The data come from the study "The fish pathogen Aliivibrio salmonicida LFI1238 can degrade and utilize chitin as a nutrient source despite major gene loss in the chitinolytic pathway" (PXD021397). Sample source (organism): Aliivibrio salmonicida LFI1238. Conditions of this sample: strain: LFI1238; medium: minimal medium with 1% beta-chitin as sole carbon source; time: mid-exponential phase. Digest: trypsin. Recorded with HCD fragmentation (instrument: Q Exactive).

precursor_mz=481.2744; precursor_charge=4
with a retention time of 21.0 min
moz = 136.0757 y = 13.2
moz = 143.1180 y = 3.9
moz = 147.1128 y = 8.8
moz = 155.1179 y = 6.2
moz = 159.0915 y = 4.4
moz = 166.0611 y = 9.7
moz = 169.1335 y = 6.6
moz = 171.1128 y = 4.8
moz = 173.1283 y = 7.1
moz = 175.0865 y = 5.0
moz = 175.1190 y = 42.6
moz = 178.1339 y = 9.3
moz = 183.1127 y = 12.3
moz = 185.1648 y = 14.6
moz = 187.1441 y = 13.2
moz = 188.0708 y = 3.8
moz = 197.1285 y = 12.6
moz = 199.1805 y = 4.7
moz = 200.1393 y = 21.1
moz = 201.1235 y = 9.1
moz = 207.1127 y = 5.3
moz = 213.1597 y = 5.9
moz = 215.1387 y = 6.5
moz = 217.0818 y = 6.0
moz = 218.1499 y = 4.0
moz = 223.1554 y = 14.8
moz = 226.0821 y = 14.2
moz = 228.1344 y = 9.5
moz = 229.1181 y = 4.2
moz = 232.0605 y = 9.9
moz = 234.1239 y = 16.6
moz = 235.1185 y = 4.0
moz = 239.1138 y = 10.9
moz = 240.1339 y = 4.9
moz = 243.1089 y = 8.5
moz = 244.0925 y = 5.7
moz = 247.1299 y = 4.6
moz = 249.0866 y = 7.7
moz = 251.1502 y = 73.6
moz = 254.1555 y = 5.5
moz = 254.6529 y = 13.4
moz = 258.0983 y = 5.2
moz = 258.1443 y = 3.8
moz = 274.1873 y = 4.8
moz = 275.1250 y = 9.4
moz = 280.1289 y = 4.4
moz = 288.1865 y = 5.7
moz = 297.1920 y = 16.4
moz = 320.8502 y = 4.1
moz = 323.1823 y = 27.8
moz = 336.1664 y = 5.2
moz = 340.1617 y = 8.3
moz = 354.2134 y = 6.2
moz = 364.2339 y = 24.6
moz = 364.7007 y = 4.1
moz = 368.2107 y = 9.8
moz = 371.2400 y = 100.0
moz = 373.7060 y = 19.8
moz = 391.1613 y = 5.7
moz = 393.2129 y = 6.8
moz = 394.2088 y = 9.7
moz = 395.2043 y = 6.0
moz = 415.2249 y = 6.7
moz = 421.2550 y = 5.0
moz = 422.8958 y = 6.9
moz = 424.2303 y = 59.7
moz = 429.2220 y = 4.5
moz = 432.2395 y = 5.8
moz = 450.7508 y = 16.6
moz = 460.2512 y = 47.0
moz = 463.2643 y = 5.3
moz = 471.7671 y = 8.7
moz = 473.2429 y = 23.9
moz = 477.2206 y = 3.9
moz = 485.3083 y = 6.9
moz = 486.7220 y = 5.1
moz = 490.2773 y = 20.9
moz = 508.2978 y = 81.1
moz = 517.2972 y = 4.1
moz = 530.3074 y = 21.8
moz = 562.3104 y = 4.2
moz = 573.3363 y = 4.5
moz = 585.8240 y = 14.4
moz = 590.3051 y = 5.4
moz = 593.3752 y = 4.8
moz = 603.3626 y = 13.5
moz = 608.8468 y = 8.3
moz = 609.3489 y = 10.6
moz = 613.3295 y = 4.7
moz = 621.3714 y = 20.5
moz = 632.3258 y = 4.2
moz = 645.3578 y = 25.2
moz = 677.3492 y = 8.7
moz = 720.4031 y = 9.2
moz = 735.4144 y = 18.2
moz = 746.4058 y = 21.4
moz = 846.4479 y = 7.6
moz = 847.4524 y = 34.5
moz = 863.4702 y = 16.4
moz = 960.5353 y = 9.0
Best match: LHIGSLNQVITTHHPVR
Probability: 99%
Mods: none
Elemental formula: C85H140N28O23
Calculated mass: 1921.0646 Da
Explained intensity: 65%
Bond coverage: 14 of 16
From protein: Alkanal monooxygenase (luxB, B6ESM4)
Position in protein: 71-87
Measured neutral mass: 1921.068 Da
Order taken from the database: L1-H2, S5-L6
Peaks accounted for: 175.1190 is y(1), 274.1873 is y(2), 371.2400 is y(3), 254.6529 is y(4)++, 645.3578 is y(5), 323.1823 is y(5)++, 746.4058 is y(6), 373.7060 is y(6)++, 847.4524 is y(7), 424.2303 is y(7)++, 960.5353 is y(8), 320.8502 is y(8)+++, 530.3074 is y(9)++, 251.1502 is b(2), 364.2339 is b(3), 421.2550 is b(4), 621.3714 is b(6), 735.4144 is b(7), 368.2107 is b(7)++, 863.4702 is b(8), 432.2395 is b(8)++, 354.2134 is y(3)-NH3, 364.7007 is y(6)-H2O++, 415.2249 is y(7)-H2O++, 471.7671 is y(8)-H2O++, 585.8240 is y(10)-NH3++, 490.2773 is b(5)-H2O, 603.3626 is b(6)-H2O, 846.4479 is b(8)-NH3, 223.1554 is a(2), 593.3752 is a(6), 143.1180 is internal IG-CO, 169.1335 is internal PV-CO, 171.1128 is internal IG, 173.1283 is internal SL-CO, 183.1127 is internal SL-H2O, 185.1648 is internal VI-CO, 187.1441 is internal IT-CO, 197.1285 is internal PV, 200.1393 is internal LN-CO, 201.1235 is internal SL, 213.1597 is internal VI, 215.1387 is internal IT, 228.1344 is internal LN, 235.1185 is internal HP, 239.1138 is internal TH, 240.1339 is internal IGS-H2O, 243.1089 is internal NQ, 247.1299 is internal HH-CO, 258.1443 is internal IGS, 275.1250 is internal HH, 340.1617 is internal TTH, 395.2043 is internal HIGS, 477.2206 is internal TTHH